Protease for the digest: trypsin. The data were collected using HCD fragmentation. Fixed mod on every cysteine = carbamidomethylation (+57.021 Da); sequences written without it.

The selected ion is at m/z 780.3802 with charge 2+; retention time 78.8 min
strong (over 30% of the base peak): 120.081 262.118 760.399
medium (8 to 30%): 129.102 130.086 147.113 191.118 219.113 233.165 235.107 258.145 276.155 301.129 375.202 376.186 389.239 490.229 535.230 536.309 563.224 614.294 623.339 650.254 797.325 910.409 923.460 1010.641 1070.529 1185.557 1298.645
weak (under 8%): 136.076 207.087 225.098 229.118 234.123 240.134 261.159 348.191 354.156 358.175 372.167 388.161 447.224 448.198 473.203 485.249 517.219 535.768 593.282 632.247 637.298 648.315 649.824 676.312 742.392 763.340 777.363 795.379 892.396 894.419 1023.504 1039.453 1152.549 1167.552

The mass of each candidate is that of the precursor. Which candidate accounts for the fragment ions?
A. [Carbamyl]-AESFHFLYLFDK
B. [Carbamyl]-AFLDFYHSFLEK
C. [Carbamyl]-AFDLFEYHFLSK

B fits best. b and y ions that find a matching peak: 3 for A, 17 for B and 9 for C.

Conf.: almost certain
Identified fragments: 120.08 = F immonium | 262.12 = b2 | 760.40 = y6 | 376.19 = internal-FLD | 623.34 = y5 | 1185.56 = y9 | 258.15 = y2-H2O | 1070.53 = y8 | 147.11 = y1 | 923.46 = y7 | 276.16 = y2 | 233.17 = internal-FL-CO | 535.23 = internal-FYHS | 129.10 = y1-H2O | 130.09 = y1-NH3 | 490.23 = b4 | 536.31 = y4 | 563.22 = internal-DFYH | 235.11 = internal-SF | 1298.65 = y10 | 301.13 = internal-YH | 389.24 = y3 | 375.20 = b3 | 372.17 = internal-HSF | 225.10 = internal-HS | 485.25 = internal-HSFL | 261.16 = internal-FL | 535.77 = y8^2+ | 649.82 = y10^2+ | 593.28 = y9^2+ | 388.16 = internal-YHS | 448.20 = internal-FYH | 742.39 = y6-H2O | 229.12 = internal-LD | 354.16 = internal-HSF-H2O | 348.19 = internal-SFL | 637.30 = b5 | 136.08 = Y immonium | 207.09 = internal-HS-H2O | 234.12 = a2 | 1167.55 = y9-H2O